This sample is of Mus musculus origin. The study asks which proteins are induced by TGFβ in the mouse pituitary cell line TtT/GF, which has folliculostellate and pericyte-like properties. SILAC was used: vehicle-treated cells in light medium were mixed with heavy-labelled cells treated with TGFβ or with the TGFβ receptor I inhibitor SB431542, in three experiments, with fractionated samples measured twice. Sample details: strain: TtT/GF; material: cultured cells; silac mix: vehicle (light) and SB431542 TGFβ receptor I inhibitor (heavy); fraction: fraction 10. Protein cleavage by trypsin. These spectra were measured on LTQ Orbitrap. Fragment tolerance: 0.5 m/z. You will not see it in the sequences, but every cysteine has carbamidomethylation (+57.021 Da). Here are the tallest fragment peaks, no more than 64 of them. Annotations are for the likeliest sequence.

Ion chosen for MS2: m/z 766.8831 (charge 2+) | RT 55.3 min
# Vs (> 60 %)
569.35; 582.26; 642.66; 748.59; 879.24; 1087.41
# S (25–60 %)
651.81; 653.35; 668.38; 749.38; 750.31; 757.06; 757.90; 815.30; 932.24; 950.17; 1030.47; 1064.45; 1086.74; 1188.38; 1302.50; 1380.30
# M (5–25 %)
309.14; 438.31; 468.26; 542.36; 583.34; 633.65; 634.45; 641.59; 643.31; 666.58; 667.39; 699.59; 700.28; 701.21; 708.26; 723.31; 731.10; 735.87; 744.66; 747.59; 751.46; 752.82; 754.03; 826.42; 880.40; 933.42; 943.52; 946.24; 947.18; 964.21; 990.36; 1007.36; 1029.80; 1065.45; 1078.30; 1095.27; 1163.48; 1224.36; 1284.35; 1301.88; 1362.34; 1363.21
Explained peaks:
309.14 → y3 +GVK[+6.0201]
438.31 → y4 +E
569.35 → y5 +M
668.38 → y6 +V
815.30 → y7 +F
943.52 → y8 +Q
1030.47 → y9 +S
1087.41 → y10 +G
1188.38 → y11 +T
1302.50 → y12 +N
651.81 → y12++
964.21 → b9
1095.27 → b10 +M
1224.36 → b11 +E
1380.30 → b13 +GV
700.28 → b7-H2O
946.24 → b9-H2O
1078.30 → b10-NH3
Top hit: VMNTGSQFVMEGVK[+6.0201]
Probability: 0.99
Modified residues: a heavy SILAC label on K14
Monoisotopic mass: 1531.7470 Da
Mass error: +3.0 ppm
Backbone bonds with an ion: 11 of 13
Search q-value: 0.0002
Source protein: Sec1 family domain-containing protein 1 (Scfd1, Q8BRF7)
Location: 520-533
Neutral mass: 1531.752 Da
Order not fixed by the main ion series: V1-M2, G12-V13